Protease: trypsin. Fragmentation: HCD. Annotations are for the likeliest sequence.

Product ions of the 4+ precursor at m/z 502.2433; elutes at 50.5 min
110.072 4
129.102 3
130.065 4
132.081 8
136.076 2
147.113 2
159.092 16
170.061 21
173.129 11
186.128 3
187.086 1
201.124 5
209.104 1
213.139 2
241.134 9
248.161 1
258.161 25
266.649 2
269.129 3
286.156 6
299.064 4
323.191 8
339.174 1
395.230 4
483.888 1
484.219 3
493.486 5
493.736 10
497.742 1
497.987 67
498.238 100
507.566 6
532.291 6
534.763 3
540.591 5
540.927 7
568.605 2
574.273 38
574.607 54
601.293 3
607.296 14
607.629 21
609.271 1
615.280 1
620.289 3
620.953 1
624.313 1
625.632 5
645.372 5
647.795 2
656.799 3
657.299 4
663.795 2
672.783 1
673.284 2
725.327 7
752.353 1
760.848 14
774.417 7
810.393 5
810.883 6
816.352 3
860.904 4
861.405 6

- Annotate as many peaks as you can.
  * 147.113 = y1
* 248.161 = y2
* 395.230 = y3
* 532.291 = y4
* 266.649 = y4 2+
* 645.372 = y5
* 323.191 = y5 2+
* 774.417 = y6
* 534.763 = y8 2+
* 656.799 = y10 2+
* 725.327 = y11 2+
* 483.888 = y11 3+
* 760.848 = y12 2+
* 507.566 = y12 3+
* 540.591 = y13 3+
* 860.904 = y14 2+
* 574.273 = y14 3+
* 607.296 = y15 3+
* 286.156 = b2
* 129.102 = y1-H2O
* 647.795 = y10-H2O 2+
* 258.161 = a2
* 497.742 = precursor-H2O 4+
* 497.987 = precursor-NH3 4+
* 173.129 = int. VT-CO
* 201.124 = int. VT
* 209.104 = int. AH
* 110.072 = imm. H
* 136.076 = imm. Y
* 159.092 = imm. W
* 498.238 = precursor-NH3 4+ M+1
* 540.927 = y13 3+ M+1
* 574.607 = y14 3+ M+1
* 607.629 = y15 3+ M+1
* 657.299 = y10 2+ M+1
* 861.405 = y14 2+ M+1

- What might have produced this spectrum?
  WVTVAHEDYMELHFTK
Match probability: 99%
Runners-up: none